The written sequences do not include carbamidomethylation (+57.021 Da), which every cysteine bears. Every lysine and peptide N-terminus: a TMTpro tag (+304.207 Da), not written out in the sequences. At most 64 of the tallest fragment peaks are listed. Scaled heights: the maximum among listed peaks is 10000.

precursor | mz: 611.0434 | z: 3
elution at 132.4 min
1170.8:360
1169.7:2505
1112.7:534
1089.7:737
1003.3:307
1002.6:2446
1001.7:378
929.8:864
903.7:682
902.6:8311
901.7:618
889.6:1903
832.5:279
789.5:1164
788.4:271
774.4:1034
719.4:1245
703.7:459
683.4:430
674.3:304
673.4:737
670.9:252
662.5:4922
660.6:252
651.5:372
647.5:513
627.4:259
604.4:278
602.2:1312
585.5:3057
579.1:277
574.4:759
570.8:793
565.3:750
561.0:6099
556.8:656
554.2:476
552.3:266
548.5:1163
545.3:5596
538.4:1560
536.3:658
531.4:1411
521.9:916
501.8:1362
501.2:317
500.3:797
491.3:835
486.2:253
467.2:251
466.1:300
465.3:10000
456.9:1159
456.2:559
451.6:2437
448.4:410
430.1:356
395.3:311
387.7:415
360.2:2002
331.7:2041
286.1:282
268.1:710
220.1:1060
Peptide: LEEILPLGPNK, firm, 99%
Chemical formula: C72[13C]14H145N15[15N]4O23
Monoisotopic mass: 1830.1112 Da
Mass error: -1.5 ppm
Matched intensity: 51%
Bonds covered: 6 of 10
Observed mass: 1830.108 Da
Marked peaks: 331.7 = y3(2+); 360.2 = y4(2+); 451.6 = b5(2+) or y1; 465.3 = y6(2+); 491.3 = b6-H2O(2+); 521.9 = y7(2+); 565.3 = y2; 585.5 = b8(2+); 662.5 = y3; 719.4 = y4; 789.5 = b4; 832.5 = y5; 902.6 = b5; 903.7 = b5 isotope; 929.8 = y6; 1112.7 = b7; 1169.7 = b8; 1170.8 = b8 isotope

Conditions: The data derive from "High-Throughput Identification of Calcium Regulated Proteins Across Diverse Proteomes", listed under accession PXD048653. The sample comes from Homo sapiens. HEK293T lysate mixed with EGTA, CaCl2, MgCl2 or both, heated 42-62 °C, soluble fraction collected; reduced, alkylated, SP3 cleanup, LysC/trypsin digestion, TMTpro labelling, fractionation; Orbitrap Eclipse LC-MS/MS. The sample: strain: HEK293T; material: cell lysate, soluble fraction after heating; treatment: thermal gradient 42-62 °C (PISA); fraction: 2. The digesting enzyme was trypsin. Spectra were acquired by CID fragmentation; the instrument was Orbitrap Eclipse. Expect fragment mass errors of up to 0.5 m/z.